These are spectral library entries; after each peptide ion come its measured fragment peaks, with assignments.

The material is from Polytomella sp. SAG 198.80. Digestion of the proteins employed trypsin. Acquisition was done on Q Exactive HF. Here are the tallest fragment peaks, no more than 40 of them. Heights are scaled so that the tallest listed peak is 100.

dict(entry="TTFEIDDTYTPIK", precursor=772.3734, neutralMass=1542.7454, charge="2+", data={120.0801: (13, "immonium F"), 147.1118: (7, "y1"), 199.1792: 6, 221.1269: 47, 249.1217: 41, 260.1953: (6, "y2"), 277.1151: (14, "int FE"), 320.1583: 29, 332.1576: (11, "b3-18"), 357.2473: (44, "y3"), 373.2766: 8, 421.1726: 7, 458.2932: (19, "y4"), 472.3449: 9, 479.2086: (8, "b4"), 502.2257: 6, 510.2634: 8, 534.2532: 7, 621.3581: (8, "y5"), 642.4158: 7, 649.2776: 6, 706.4105: 16, 722.4075: (17, "y6"), 729.4454: 35, 793.4452: 54, 802.3915: 15, 828.5166: 24, 837.4197: (23, "y7"), 892.5066: 34, 952.4518: (79, "y8"), 957.5569: 37, 986.5066: 20, 1021.5389: 35, 1065.5372: (100, "y9"), 1086.5969: 35, 1150.5790: 31, 1157.6227: 44, 1194.5698: (58, "y10"), 1293.6587: 37, 1341.6389: (41, "y11")})
How sure: 99%